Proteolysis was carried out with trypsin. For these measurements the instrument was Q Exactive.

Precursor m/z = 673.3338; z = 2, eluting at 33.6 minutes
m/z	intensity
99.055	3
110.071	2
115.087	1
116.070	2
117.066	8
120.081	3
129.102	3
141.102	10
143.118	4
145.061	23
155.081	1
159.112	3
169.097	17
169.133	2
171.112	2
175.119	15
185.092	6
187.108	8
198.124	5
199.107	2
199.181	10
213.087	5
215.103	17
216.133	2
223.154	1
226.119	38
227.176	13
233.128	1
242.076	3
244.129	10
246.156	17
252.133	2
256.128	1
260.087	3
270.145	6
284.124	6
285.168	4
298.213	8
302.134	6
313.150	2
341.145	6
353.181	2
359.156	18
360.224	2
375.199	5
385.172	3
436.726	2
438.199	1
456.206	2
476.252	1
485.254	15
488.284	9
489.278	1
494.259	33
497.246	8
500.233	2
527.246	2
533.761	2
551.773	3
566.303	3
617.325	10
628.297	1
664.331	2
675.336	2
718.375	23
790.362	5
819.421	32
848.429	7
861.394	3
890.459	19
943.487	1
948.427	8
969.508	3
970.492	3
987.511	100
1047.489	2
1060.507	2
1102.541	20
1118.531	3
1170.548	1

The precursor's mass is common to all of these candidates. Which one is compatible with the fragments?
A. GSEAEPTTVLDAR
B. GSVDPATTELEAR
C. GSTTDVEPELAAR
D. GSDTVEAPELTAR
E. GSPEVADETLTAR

Option B: GSVDPATTELEAR. Compare the matched b and y ions: 3 for A, 18 for B, 3 for C, 4 for D and 3 for E.

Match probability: 99%
Peak assignments:
175.119	y1
246.156	y2
375.199	y3
488.284	y4
617.325	y5
718.375	y6
819.421	y7
890.459	y8
987.511	y9
494.259	y9++
1102.541	y10
551.773	y10++
145.061	b2
244.129	b3
359.156	b4
456.206	b5
527.246	b6
628.297	b7
436.726	y8-H2O++
969.508	y9-H2O
970.492	y9-NH3
485.254	y9-H2O++
226.119	b3-H2O
341.145	b4-H2O
438.199	b5-H2O
117.066	a2
216.133	a3
664.331	precursor-H2O++
141.102	int PA-CO
159.112	int SV-CO
169.097	int PA
185.092	int DP-CO
187.108	int SV
213.087	int DP
215.103	int VD
252.133	int PAT-H2O
270.145	int PAT
284.124	int DPA
302.134	int SVD
385.172	int DPAT
500.233	int PATTE